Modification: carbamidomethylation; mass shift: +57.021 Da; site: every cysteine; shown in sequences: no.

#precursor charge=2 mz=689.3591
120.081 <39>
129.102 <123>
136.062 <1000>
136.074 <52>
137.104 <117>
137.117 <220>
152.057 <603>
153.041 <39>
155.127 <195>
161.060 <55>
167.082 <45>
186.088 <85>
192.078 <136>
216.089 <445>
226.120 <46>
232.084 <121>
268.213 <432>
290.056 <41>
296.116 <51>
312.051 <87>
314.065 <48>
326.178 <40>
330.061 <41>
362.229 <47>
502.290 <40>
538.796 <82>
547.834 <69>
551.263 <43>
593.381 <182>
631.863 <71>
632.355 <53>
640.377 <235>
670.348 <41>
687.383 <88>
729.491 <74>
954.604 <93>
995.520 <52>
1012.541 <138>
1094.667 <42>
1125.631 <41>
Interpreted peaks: 155.127 (y1) | 268.213 (y2) | 593.381 (y5) | 729.491 (y6) | 954.604 (y8) | 186.088 (b2) | 137.117 (y1-18) | 1094.667 (y10-98) | 547.834 (y10-98^2) | 551.263 (b6-98) | 687.383 (b7-98) | 1012.541 (b10-98) | 1125.631 (b11-98) | 640.377 (precursor-98^2) | 326.178 (PLD internal) | 362.229 (PQK[+8.0142] internal)
Leading candidate: ANAS[+79.9663]PQK[+8.0142]PLDLK[+8.0142] (secure, 99%)
PTMs: phosphorylation on S4, a heavy SILAC label on K7 and a heavy SILAC label on K12; Chemical formula: C44[13C]12H97N12[15N]4O21P; Monoisotopic mass: 1376.7036 Da; Error: +0.0 ppm; Intensity explained: 37%; Protein: Nuclear receptor corepressor 2 (NCOR2, Q9Y618); Residues: 953-964; Measured neutral mass: 1376.704 Da; Order not fixed by the main ion series: A1-N2, A3-S4, P5-Q6, P8-D10

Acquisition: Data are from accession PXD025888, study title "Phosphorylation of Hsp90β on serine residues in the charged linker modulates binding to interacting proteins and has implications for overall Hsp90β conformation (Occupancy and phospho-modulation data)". Taxonomy: Homo sapiens. Run on Orbitrap Fusion.